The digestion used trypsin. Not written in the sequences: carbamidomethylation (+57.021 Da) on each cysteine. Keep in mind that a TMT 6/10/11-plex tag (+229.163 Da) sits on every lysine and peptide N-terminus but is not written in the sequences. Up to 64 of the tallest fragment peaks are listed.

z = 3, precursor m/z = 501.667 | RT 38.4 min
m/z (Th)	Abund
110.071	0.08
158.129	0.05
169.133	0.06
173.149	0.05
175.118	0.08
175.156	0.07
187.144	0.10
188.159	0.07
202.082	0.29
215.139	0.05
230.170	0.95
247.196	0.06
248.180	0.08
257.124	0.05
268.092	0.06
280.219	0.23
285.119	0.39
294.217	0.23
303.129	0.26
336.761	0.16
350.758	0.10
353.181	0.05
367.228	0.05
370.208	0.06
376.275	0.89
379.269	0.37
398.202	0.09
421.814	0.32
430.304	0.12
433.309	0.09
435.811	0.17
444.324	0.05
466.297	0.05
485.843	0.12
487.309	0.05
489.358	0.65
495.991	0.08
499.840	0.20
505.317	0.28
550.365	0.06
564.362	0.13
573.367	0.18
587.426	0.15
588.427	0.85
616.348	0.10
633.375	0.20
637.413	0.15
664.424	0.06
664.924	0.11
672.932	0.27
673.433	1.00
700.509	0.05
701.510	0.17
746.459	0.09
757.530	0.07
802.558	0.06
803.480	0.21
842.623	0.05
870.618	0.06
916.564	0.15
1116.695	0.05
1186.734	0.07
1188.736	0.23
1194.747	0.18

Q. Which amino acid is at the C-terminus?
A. Lysine, symbol K.

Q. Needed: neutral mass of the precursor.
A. 1501.979 Da, where the mass equals 3 times (m/z − 1.00728).

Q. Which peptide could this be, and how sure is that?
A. KLGLQEK
Posterior probability: 0.99

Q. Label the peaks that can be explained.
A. 230.170 whole tag | 376.275 y1 | 379.269 b3^2 | 505.317 y2 | 294.217 b1^2 | 803.480 y5 | 633.375 y3 | 499.840 b5^2 | 435.811 b4^2 | 916.564 y6 | 587.426 b1 | 564.362 b6^2 | 616.348 y3-NH3 | 350.758 b2^2 | 746.459 y4 | 495.991 parent-NH3^3 | 757.530 b3 | 870.618 b4 | 842.623 a4 | 700.509 b2 | 487.309 y2-H2O

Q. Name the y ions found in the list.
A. y1, y2, y3, y4, y5 and y6.

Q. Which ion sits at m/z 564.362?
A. Peak m/z 564.362 -> b6^2: the first 6 residues (KLGLQE), charge 2+.

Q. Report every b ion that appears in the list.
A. b1, b2, b3, b4, b5 and b6.

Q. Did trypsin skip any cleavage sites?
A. 1, located after K1.